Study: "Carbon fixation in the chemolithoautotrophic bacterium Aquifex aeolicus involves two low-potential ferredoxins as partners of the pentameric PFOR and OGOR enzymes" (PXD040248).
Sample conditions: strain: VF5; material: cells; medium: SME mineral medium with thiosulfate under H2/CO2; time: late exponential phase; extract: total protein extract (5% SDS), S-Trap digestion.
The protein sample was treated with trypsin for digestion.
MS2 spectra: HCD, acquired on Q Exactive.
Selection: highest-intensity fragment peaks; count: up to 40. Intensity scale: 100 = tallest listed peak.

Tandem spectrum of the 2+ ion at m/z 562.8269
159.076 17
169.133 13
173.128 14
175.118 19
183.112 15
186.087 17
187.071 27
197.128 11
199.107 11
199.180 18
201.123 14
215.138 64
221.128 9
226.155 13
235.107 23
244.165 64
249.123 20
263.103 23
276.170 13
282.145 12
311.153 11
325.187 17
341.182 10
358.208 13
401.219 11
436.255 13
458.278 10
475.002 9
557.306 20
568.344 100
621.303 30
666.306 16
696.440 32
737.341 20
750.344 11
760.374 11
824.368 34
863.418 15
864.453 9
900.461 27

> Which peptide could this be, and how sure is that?
(pyro)-QVAFKPLNPK
Assignment confidence: confident, 99%
Other contenders: none

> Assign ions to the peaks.
a2 183.11, y2-H2O 226.16, y2 244.17, b3 282.15, int(PLN) 325.19, y3-NH3 341.18, y3 358.21, b5 557.31, y5 568.34, y6 696.44, b8-NH3 864.45

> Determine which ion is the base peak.
The peak at m/z 568.344 is y5: the last 5 residues (PLNPK), charge 1+.

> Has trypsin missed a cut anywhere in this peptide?
None were missed.

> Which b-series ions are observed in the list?
b3 and b5.

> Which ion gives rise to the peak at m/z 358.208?
m/z: 358.208 | Ion: y3 | Description: the last 3 residues (NPK), charge 1+